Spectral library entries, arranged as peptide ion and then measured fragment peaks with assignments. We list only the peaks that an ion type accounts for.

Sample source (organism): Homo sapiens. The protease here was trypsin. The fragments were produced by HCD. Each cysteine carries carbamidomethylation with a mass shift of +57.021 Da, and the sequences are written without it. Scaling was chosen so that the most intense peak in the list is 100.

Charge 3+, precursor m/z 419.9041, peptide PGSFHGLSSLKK
129.103 (100.0) [y(1)-H2O+]
580.827 (36.6) [y(11)++]
263.624 (35.2) [b(5)++]
110.072 (32.5) [H immonium]
292.135 (32.2) [b(6)++]
147.113 (31.6) [y(1)+]
732.461 (31.0) [y(7)+]
130.087 (24.8) [y(1)-NH3+]
562.356 (21.8) [y(5)+]
435.265 (17.6) [y(8)++]
275.208 (11.6) [y(2)+]
852.399 (11.5) [b(9)-H2O+]
675.439 (9.7) [y(6)+]
361.186 (8.6) [a(4)+]
870.403 (8.6) [b(9)+]
583.264 (8.1) [b(6)+]
571.825 (8.0) [y(11)-H2O++]
371.169 (8.0) [b(4)-H2O+]
242.114 (7.5) [b(3)+]
389.182 (7.2) [b(4)+]
413.898 (7.0) [p-H2O+++]
155.082 (6.6) [b(2)+]
475.325 (5.9) [y(4)+]
348.677 (5.6) [b(7)++]
498.248 (5.6) [a(5)+]
526.242 (5.6) [b(5)+]
429.190 (5.4) [int. GSFH]
120.081 (5.4) [F immonium]
965.482 (5.4) [b(10)-H2O+]
242.186 (5.2) [int. LK]
426.704 (5.1) [b(9)-H2O++]
696.348 (5.0) [b(7)+]
983.491 (4.6) [b(10)+]
127.087 (4.4) [a(2)+]
257.197 (4.2) [y(2)-H2O+]
552.318 (4.2) [y(10)++]
783.377 (3.6) [b(8)+]
383.185 (3.6) [b(8)-H2O++]
224.104 (3.2) [b(3)-H2O+]
435.711 (2.9) [b(9)++]
508.799 (2.2) [y(9)++]
714.454 (2.0) [y(7)-H2O+]
556.297 (2.0) [b(11)++]
Certainty: confident

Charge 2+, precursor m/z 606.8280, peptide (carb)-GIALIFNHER
285.155 (100.0) [b(3)+]
702.330 (84.5) [y(5)+]
815.413 (74.3) [y(6)+]
214.118 (59.7) [b(2)+]
928.498 (47.6) [y(7)+]
999.533 (34.8) [y(8)+]
398.239 (34.3) [b(4)+]
555.262 (19.1) [y(4)+]
500.270 (14.8) [y(8)++]
464.753 (12.7) [y(7)++]
408.211 (12.5) [y(6)++]
186.123 (8.9) [a(2)+]
441.218 (6.7) [y(3)+]
185.128 (5.3) [int. IA]
685.297 (5.2) [y(5)-NH3+]
304.161 (4.9) [y(2)+]
351.668 (4.5) [y(5)++]
911.472 (3.9) [y(7)-NH3+]
199.180 (3.8) [int. LI-CO]
511.325 (3.6) [b(5)+]
557.314 (3.1) [y(9)++ 13C]
1038.534 (2.8) [b(9)+]
982.514 (2.7) [y(8)-NH3+]
298.212 (2.3) [int. IAL]
556.814 (2.2) [y(9)++]
424.193 (2.2) [y(3)-NH3+]
227.175 (2.1) [int. LI]
257.160 (1.4) [a(3)+]
Certainty: confident